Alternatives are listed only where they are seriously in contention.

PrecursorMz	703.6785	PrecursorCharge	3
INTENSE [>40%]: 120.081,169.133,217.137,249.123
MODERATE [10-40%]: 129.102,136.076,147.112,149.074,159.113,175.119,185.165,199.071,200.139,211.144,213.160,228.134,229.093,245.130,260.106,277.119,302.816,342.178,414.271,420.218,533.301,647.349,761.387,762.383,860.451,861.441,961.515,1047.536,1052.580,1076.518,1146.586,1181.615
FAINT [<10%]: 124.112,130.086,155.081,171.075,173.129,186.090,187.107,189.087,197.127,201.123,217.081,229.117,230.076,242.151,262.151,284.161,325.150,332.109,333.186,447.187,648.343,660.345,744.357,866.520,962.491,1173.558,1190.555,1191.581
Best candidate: FESTINNLNNTVN(+0.98)NLSASR, 0.60 or FESTINNLNN(+0.98)TVNNLSASR, 0.25
Measured neutral mass: 2108.014 Da
Assignments for the leading candidate: 120.081 is imm F | 249.123 is a2 | 762.383 is y7 | 420.218 is y4 | 277.119 is b2 | 647.349 is y6 | 175.119 is y1 | 861.441 is y8 | 1076.518 is y10 | 533.301 is y5 | 342.178 is int. INN | 962.491 is y9 | 447.187 is b4-H2O | 744.357 is y7-H2O | 333.186 is y3 | 262.151 is y2 | 1173.558 is y11-NH3 | 1190.555 is y11

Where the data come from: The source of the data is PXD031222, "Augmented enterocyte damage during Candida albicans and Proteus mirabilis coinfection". The study's record names Candida albicans and Proteus mirabilis HI4320. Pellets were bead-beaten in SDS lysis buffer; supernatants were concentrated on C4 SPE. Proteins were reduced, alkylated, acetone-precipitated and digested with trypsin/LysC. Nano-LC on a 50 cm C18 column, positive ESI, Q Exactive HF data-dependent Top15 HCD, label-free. Sample conditions: strain: HI4320; medium: KBM cell culture medium; treatment: none (unconditioned medium); time: 5 h. Proteins were cut into peptides with trypsin. Spectrometer: Q Exactive HF.